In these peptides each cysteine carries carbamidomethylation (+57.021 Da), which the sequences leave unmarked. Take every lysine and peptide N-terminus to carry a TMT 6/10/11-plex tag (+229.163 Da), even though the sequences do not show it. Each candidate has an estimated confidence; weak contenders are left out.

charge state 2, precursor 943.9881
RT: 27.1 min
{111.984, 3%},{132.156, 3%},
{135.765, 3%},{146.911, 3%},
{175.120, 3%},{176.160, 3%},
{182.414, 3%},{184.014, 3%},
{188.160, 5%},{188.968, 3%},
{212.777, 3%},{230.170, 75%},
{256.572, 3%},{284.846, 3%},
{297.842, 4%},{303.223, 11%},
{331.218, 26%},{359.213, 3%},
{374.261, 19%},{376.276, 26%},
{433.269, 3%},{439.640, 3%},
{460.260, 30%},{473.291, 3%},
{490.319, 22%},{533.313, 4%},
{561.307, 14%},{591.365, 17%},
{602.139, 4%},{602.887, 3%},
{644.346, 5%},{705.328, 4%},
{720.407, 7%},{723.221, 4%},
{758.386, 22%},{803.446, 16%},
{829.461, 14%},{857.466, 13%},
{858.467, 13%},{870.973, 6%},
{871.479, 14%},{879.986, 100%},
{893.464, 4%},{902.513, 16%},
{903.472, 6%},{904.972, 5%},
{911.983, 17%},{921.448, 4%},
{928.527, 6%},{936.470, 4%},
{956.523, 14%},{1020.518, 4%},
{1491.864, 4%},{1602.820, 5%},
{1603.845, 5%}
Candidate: TETM[+15.9949]NVVM[+15.9949]ETNK - confident, 99%
Molecular formula: C72[13C]8H137N17[15N]2O28S2
Calculated monoisotopic mass: 1885.9531 Da
Protein match: Nucleoprotein TPR (Tpr, F6ZDS4)
Protein positions: 1340-1351
Organism: Mus musculus
Order taken from the database: M4-V6
Annotated peaks:
ion	m/z
cleaved tag	230.170
a1	303.223
b1	331.218
y1	376.276
b2	460.260
y2-NH3	473.291
y2	490.319
a3	533.313
b3	561.307
y3	591.365
b4-CH4SO	644.346
y4	720.407
b5-CH4SO	758.386
y5-CH4SO	803.446
a6	893.464
y6-CH4SO	902.513
p-CH4SO++	911.983
b6	921.448
b7-CH4SO	956.523
b7	1020.518

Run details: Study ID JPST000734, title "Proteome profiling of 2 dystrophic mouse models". Biological source: Mus musculus. Proteins were proteolysed with trypsin. Fragment spectra were generated by HCD and measured on Q Exactive.